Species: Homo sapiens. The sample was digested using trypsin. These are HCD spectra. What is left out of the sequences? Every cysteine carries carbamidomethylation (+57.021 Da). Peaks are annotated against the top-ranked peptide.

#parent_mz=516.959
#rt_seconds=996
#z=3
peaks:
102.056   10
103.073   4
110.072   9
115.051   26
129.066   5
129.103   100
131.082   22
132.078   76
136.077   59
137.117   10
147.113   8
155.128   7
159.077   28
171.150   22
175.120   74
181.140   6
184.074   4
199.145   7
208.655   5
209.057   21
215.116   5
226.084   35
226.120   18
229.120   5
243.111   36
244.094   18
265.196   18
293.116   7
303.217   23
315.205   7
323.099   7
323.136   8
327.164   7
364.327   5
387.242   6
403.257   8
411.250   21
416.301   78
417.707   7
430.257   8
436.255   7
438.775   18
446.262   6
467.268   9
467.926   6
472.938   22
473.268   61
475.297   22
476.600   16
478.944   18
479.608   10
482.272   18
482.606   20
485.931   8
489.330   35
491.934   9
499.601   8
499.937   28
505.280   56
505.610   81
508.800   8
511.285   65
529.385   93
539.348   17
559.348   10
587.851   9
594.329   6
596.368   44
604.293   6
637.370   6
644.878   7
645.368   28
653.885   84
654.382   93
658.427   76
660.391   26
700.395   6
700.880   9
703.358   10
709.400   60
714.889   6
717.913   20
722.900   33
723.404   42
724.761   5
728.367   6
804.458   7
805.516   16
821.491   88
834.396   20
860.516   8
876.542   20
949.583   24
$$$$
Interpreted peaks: y1 (175.120); y2 (303.217); y3 (416.301); y3++ (208.655); y4 (529.385); y4++ (265.196); y5 (658.427); y6 (821.491); y6++ (411.250); y7 (949.583); y7++ (475.297); y8++ (539.348); y9++ (596.368); y10++ (653.885); y10+++ (436.255); y11++ (717.913); y11+++ (478.944); b2 (243.111); b6 (728.367); y6-NH3 (804.458); y9-NH3++ (587.851); y10-H2O++ (644.878); y10-NH3++ (645.368); y11-NH3++ (709.400); b2-NH3 (226.084); a2 (215.116); parent-NH3+++ (511.285); QD internal (244.094); YE internal (293.116); immonium E (102.056); immonium Y (136.077); y10++ M+1 (654.382)
Sequences that fit: {"NQDNKKYEIIKR": 0.99}
PTMs: none | Theoretical neutral mass: 1547.8420 Da | Cleavages seen: 11 of 11 | Species: Homo sapiens